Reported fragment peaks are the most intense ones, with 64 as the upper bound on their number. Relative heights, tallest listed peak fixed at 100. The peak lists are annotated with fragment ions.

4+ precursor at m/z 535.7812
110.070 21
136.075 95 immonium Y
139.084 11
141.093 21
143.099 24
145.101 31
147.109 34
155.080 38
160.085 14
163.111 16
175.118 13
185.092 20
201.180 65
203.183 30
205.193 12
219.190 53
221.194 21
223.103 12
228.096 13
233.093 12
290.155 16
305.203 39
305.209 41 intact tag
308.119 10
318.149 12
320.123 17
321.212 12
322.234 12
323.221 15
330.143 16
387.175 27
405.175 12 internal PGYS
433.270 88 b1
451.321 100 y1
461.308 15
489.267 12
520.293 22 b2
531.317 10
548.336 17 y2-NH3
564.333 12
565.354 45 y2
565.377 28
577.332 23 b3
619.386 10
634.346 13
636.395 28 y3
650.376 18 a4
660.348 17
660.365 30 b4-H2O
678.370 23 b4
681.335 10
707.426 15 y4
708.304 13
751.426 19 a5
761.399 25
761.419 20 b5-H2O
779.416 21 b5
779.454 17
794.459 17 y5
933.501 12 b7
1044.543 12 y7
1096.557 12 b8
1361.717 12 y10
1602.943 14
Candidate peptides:
1. (itraq8)-QSGTTPGYSYSAANK(itraq8) (very strong)
PTMs: an iTRAQ 8-plex tag on the N-terminus and an iTRAQ 8-plex tag on K15
Theoretical neutral mass: 2139.1058 Da
Explained intensity: 45%
Backbone bonds with an ion: 12 of 14
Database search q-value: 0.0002
Order taken from the database: P6-G7, S9-Y10

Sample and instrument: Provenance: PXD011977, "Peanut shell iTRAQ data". The biological source of the sample is Arachis hypogaea. Conditions of this sample: run type: fraction series; material: shell; extract: high-pH reversed-phase peptide fraction; itraq channels: mixed treatment conditions. Digested with trypsin. Instrument used: TripleTOF 5600.